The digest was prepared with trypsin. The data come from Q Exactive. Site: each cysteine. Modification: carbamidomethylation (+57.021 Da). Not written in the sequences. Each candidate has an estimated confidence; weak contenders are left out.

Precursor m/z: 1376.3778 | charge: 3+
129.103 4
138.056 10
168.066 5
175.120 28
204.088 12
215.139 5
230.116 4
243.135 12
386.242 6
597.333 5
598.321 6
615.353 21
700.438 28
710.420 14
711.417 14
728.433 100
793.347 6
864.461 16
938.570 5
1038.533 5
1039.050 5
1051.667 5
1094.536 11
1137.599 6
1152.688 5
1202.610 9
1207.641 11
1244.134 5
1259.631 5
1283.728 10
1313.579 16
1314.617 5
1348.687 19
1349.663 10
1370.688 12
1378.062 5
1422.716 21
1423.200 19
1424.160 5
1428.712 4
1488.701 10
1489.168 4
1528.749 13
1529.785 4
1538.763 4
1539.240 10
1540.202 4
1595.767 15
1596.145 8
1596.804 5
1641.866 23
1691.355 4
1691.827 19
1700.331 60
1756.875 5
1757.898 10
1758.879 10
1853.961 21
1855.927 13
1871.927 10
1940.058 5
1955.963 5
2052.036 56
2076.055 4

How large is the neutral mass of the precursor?
The calculation (m/z − 1.00728) × 3 returns 4126.112 Da.

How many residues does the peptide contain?
The peptide has 37 residues.

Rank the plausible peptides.
KGSITQIPILTMPNDDITHPTPDLTGYITEGQIYIDR, firm

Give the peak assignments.
mz,ion
175.120,y_1
864.461,y_7
1094.536,y_9
1207.641,y_10
1370.688,y_11
1528.749,y_13
1641.866,y_14
1756.875,y_15
1853.961,y_16
2052.036,y_18
1259.631,y_22^2
1422.716,y_25^2
1700.331,y_30^2
386.242,b_4
615.353,b_6
728.433,b_7
938.570,b_9
1051.667,b_10
1152.688,b_11
1283.728,b_12
2076.055,b_19
1038.533,b_19^2
1137.599,b_21^2
1691.355,y_30-H2O^2
1691.827,y_30-NH3^2
597.333,b_6-H2O
598.321,b_6-NH3
710.420,b_7-H2O
711.417,b_7-NH3
700.438,a_7
215.139,internal IT
230.116,internal TQ